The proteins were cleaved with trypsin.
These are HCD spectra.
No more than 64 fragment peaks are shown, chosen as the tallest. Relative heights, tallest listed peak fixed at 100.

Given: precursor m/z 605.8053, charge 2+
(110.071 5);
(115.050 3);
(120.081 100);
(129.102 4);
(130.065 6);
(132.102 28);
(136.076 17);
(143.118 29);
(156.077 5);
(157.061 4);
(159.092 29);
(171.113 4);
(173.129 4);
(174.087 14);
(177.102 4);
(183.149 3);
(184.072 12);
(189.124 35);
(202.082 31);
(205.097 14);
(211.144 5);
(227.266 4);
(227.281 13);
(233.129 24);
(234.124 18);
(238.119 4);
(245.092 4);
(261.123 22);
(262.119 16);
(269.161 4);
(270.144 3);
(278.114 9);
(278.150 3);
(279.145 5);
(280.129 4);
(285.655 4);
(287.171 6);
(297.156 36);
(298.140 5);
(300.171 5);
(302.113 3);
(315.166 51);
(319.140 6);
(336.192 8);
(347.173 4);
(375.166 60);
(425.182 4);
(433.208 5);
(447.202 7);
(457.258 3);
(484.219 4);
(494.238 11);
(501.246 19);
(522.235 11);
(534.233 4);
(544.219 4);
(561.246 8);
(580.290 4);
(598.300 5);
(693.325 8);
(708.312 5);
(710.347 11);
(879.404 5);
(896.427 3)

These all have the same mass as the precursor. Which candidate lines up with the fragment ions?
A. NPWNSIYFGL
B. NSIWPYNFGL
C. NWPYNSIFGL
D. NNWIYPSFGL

B - NSIWPYNFGL. In terms of matched b and y ions, the counts are 3 for A, 9 for B, 4 for C and 3 for D.

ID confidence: probable, 90%
Fragment matches: 132.102 y1; 189.124 y2; 336.192 y3; 710.347 y6; 896.427 y7; 202.082 b2; 315.166 b3; 501.246 b4; 598.300 b5; 171.113 y2-H2O; 433.208 y4-NH3; 693.325 y6-NH3; 879.404 y7-NH3; 184.072 b2-H2O; 297.156 b3-H2O; 298.140 b3-NH3; 484.219 b4-NH3; 580.290 b5-H2O; 174.087 a2; 287.171 a3; 177.102 int FG-CO; 205.097 int FG; 233.129 int PY-CO; 234.124 int NF-CO; 261.123 int PY; 262.119 int NF; 278.114 int YN; 300.171 int IW; 319.140 int NFG; 375.166 int PYN; 425.182 int YNF; 447.202 int WPY; 522.235 int PYNF; 561.246 int WPYN; 120.081 Imm-F; 136.076 Imm-Y; 159.092 Imm-W